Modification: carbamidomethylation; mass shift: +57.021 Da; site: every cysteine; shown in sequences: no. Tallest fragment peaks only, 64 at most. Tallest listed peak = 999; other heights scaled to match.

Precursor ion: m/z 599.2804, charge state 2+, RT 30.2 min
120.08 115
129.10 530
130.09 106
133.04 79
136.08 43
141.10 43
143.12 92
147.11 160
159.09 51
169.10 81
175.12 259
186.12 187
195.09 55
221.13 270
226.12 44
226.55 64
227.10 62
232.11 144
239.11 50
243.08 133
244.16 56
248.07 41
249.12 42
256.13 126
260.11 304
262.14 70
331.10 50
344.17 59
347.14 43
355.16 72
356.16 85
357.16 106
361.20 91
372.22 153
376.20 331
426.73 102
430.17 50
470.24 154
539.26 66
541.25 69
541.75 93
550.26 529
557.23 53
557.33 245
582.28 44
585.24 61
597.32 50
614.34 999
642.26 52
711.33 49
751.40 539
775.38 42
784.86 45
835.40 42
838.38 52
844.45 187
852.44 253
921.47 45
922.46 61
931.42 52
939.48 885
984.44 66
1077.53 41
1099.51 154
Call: NVTCYEINGK
Reliability: 60%
Not ruled out: another sequence or form (prob. 40%)
Measured neutral mass: 1196.546 Da
Fragment annotation: 147.11 [y1 +K]; 984.44 [y8]; 129.10 [y1-H2O]; 130.09 [y1-NH3]; 186.12 [a2]; 133.04 [imm C(cam)]; 136.08 [imm Y]

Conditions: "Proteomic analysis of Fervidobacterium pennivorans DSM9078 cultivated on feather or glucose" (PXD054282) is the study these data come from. The sample under study is from Fervidobacterium pennivorans DSM 9078. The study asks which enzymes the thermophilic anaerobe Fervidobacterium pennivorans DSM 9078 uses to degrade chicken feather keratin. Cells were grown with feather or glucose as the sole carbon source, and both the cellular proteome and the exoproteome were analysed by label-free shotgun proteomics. Recorded for this sample: strain: DSM 9078; genome: CP003260. The proteins had been digested by trypsin. Run on Orbitrap Exploris 480.